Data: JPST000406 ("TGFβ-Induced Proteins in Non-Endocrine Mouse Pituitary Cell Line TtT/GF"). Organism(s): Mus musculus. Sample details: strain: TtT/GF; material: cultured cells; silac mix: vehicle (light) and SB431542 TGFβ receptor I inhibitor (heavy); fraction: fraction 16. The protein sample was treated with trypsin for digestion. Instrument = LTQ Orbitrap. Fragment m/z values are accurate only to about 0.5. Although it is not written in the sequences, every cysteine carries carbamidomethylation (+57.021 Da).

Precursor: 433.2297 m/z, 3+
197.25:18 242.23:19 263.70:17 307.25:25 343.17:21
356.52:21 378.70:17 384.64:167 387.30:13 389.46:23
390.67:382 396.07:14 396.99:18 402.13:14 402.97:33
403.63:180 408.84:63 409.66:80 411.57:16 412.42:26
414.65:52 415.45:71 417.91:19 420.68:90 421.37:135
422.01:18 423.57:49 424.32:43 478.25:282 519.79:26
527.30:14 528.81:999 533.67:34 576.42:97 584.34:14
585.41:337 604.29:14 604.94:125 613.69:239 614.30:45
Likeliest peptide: AGLTDQVSHHAR(+6), probability 0.99
Modified residues: a heavy SILAC label on R12
Molecular formula: C47[13C]6H86N20O18
Precursor error: +3.3 ppm
Intensity explained: 67%
Backbone bonds with an ion: 6 of 11
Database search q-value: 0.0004
Source protein: Atlastin-2 (Atl2, Q6PA06)
Species: Mus musculus
Observed mass: 1296.667 Da
Labelled peaks:
307.25  y5++
390.67  y10+++
420.68  y7++
478.25  y8++
528.81  y9++
576.42  y10-H2O++
585.41  y10++
604.94  y11-H2O++
613.69  y11++